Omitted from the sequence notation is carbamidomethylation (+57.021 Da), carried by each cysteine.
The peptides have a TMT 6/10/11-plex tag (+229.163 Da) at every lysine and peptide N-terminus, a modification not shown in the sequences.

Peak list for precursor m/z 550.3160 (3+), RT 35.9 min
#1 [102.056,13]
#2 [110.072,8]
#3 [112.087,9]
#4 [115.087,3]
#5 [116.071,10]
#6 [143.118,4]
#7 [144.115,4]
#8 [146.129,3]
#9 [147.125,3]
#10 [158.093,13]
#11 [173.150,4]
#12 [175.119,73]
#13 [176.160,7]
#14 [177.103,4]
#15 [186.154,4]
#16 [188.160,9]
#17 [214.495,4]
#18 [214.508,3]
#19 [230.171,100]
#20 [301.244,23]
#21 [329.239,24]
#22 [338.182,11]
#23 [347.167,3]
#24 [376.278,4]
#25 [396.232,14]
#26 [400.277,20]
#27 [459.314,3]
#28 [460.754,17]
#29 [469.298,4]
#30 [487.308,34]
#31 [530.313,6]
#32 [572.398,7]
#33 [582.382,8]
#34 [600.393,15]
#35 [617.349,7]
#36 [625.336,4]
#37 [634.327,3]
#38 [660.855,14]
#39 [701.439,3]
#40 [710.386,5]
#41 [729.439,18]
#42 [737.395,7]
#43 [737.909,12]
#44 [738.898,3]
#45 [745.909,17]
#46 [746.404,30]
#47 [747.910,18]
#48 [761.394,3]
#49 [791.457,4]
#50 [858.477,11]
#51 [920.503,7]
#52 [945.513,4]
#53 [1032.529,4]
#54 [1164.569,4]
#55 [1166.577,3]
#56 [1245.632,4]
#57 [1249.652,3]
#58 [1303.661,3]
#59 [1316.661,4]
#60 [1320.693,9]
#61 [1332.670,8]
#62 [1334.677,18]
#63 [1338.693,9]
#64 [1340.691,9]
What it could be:
* VASLEESKGDR | near certain, 99%
Elemental formula: C64[13C]8H123N17[15N]2O24
Error: +3.9 ppm
Bonds covered: 9 of 10
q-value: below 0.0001
Organism: Mus musculus
Neutral mass: 1647.926 Da
Order not fixed by the main ion series: G9-D10
Fragment assignments: 102.06 [Imm-E]; 112.09 [Imm-R-NH3]; 158.09 [y1-NH3]; 175.12 [y1]; 230.17 [whole tag]; 301.24 [a1]; 329.24 [b1]; 347.17 [y3]; 396.23 [y5 2+]; 400.28 [b2]; 459.31 [a3]; 460.75 [y6 2+]; 469.30 [b3-H2O]; 487.31 [b3]; 530.31 [internal-KGD]; 572.40 [a4]; 582.38 [b4-H2O]; 600.39 [b4]; 617.35 [internal-SKGD]; 625.34 [y9 2+]; 660.86 [y10 2+]; 701.44 [a5]; 729.44 [b5]; 737.91 [b10 2+]; 791.46 [y5]; 858.48 [b6]; 920.50 [y6]; 945.51 [b7]; 1032.53 [y7-NH3]; 1249.65 [y9]; 1303.66 [y10-NH3]; 1320.69 [y10]

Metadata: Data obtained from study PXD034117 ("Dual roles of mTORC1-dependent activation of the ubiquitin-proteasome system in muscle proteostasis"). Derived from Mus musculus. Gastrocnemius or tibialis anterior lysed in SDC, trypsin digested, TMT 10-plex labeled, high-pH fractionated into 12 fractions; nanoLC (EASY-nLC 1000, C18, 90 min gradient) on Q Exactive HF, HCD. Enzyme: trypsin. MS used: Q Exactive HF.